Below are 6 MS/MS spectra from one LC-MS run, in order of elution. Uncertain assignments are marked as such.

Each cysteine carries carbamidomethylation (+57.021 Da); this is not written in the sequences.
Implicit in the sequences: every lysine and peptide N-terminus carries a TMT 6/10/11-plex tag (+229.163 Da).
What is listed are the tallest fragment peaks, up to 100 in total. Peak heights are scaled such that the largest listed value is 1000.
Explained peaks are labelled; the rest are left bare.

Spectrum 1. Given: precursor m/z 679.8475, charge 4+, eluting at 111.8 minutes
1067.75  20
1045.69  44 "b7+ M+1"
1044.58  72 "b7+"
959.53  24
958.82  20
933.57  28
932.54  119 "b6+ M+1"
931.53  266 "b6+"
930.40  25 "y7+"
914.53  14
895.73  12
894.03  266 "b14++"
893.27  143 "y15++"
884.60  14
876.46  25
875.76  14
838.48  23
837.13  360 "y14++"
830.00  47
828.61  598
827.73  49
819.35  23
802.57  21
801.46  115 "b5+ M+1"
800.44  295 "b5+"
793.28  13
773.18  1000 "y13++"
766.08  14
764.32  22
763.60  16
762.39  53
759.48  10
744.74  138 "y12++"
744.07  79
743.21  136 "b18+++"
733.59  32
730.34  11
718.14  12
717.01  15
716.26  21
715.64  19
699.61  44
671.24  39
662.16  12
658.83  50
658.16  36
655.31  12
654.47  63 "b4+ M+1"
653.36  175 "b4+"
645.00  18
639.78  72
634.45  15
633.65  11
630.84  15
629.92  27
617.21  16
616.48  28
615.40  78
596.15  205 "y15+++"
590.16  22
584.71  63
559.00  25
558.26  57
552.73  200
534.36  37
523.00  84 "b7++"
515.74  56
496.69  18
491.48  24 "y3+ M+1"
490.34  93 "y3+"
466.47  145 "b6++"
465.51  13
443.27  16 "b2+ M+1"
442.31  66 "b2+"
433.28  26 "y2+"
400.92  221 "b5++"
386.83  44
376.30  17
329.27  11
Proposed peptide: VIPNFMIQGGDFTHHN(+0.98)GMGGK
Conf.: probable, 90%
Error: -2.1 ppm
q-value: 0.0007

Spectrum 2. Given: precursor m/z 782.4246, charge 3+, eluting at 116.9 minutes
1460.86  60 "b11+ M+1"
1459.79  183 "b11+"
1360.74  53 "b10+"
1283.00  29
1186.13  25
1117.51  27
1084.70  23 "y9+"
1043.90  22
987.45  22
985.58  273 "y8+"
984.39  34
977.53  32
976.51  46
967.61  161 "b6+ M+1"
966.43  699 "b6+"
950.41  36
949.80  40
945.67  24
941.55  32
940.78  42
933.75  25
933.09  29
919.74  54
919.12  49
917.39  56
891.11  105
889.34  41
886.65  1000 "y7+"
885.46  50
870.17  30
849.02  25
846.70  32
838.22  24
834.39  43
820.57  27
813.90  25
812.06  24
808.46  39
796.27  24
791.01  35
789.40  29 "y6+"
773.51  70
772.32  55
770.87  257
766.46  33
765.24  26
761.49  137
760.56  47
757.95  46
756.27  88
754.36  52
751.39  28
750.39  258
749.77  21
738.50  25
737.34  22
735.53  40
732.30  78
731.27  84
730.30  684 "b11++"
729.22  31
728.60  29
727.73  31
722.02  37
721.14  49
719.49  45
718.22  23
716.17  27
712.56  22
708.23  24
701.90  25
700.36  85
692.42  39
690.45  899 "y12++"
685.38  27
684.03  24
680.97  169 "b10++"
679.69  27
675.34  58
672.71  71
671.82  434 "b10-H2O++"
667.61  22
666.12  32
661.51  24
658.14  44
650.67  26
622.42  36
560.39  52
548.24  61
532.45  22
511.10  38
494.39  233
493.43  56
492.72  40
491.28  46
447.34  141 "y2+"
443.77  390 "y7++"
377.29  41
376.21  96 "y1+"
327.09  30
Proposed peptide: CGIN(+0.98)YQPPTVVPGGDLAK
Conf.: probable, 90%
Other contenders: CGINYQ(+0.98)PPTVVPGGDLAK, unlikely, 5%
Localization is not certain.
Error: +0.7 ppm
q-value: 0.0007

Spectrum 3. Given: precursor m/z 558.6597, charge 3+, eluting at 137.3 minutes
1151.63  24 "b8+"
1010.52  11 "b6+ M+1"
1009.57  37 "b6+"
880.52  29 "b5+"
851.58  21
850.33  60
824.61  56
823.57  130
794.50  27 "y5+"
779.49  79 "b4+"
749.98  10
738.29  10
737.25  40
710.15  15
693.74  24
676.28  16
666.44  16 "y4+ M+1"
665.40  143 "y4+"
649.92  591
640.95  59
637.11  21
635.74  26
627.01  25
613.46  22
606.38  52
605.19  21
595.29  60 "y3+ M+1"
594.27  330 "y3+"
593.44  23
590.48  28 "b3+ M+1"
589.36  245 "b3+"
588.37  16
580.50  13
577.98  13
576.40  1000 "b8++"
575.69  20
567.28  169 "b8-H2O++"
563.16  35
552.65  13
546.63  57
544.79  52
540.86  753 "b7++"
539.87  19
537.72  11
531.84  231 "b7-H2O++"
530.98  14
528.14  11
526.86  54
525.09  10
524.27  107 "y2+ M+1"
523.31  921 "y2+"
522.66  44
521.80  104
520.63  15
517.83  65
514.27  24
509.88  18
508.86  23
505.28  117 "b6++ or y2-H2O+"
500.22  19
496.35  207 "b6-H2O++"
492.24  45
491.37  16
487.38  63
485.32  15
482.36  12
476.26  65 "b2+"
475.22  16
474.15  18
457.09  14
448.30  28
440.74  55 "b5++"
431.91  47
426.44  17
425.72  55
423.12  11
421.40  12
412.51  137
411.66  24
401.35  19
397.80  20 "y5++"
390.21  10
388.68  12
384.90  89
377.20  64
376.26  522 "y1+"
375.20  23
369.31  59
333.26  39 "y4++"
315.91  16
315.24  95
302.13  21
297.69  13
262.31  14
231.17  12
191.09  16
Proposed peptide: FVIW(+3.99)TEAAFK
Conf.: probable, 90%
Error: -1.3 ppm
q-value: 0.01

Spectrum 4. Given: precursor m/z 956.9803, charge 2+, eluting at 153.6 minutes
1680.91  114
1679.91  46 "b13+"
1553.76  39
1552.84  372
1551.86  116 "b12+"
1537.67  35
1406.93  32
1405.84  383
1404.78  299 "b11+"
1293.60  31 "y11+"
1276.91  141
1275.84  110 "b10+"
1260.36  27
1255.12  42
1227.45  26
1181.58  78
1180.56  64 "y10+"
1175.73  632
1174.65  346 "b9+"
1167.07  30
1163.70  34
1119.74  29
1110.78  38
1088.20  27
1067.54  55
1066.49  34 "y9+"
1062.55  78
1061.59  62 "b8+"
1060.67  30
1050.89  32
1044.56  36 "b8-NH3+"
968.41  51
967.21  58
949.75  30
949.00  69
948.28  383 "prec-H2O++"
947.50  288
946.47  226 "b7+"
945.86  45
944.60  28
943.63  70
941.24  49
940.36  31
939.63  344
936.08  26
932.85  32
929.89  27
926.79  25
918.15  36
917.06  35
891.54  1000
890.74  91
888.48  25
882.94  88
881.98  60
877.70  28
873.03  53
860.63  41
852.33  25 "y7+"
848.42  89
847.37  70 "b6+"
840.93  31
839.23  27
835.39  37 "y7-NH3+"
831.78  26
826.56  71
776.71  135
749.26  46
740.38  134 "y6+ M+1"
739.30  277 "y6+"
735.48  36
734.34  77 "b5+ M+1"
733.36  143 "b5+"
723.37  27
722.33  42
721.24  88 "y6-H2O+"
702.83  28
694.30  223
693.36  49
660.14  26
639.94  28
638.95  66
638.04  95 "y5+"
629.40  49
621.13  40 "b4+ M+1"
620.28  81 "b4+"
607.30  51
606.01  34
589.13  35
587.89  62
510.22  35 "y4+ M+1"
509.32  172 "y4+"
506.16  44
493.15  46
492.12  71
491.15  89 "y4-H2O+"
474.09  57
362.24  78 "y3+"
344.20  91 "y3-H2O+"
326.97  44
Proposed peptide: FDGALNVDITEFQTN
Conf.: confident, 99%
Error: +2.3 ppm
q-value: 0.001

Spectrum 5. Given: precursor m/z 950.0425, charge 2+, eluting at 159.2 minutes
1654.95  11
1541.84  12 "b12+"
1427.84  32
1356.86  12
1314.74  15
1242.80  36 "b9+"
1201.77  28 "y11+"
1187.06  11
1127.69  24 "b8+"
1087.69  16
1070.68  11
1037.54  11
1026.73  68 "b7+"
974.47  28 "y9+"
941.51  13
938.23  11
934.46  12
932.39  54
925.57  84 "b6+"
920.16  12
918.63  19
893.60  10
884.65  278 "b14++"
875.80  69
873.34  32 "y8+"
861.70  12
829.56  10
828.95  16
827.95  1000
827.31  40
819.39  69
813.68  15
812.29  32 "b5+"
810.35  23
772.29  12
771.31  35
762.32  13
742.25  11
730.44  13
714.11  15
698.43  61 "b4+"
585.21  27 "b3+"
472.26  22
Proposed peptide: NQILNLTTDNANILL
Conf.: confident, 99%
Error: +1.5 ppm
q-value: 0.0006

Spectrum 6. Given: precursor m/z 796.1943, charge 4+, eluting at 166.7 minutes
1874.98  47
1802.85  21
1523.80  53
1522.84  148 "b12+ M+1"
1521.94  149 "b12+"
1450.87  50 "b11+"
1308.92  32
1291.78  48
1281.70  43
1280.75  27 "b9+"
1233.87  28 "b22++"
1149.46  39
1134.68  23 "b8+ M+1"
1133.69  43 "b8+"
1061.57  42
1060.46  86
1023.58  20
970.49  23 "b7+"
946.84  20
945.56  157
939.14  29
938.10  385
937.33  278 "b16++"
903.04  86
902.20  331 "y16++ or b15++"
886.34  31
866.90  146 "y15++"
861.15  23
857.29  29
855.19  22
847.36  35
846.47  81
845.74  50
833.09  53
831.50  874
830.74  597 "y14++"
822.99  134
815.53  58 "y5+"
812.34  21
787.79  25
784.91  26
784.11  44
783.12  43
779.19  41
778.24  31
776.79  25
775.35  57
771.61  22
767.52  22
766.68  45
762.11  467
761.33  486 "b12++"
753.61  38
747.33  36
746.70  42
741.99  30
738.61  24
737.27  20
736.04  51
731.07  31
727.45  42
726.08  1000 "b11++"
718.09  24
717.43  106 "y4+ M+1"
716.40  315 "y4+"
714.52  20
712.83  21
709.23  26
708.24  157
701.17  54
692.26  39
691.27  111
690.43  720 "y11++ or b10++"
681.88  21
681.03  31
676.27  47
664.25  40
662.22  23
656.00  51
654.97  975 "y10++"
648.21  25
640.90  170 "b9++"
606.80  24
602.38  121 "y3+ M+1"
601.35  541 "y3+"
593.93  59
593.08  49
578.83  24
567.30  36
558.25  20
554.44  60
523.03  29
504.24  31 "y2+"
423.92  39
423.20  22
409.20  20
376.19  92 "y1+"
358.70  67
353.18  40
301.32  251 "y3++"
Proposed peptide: LIGDNN(+0.98)LYFVAAPALAPPEVAVDPQK
Conf.: likely, 65%
Other contenders: LIGDN(+0.98)NLYFVAAPALAPPEVAVDPQK, unlikely, 30%
Localization is not certain.

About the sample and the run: This sample is of Paratrimastix pyriformis origin. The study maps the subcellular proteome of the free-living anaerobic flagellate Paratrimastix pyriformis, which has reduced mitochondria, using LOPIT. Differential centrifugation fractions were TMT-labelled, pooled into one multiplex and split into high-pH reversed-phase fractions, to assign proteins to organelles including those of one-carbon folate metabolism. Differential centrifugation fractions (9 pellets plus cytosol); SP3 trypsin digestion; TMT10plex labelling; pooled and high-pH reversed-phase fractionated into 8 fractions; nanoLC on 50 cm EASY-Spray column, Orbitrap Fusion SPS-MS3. Experimental condition: material: cells; tmt channels: differential centrifugation subcellular fractions (LOPIT). The protease used was trypsin. The fragmentation method was CID, and the measurements were made on Orbitrap Fusion. Fragment tolerance: 0.5 m/z.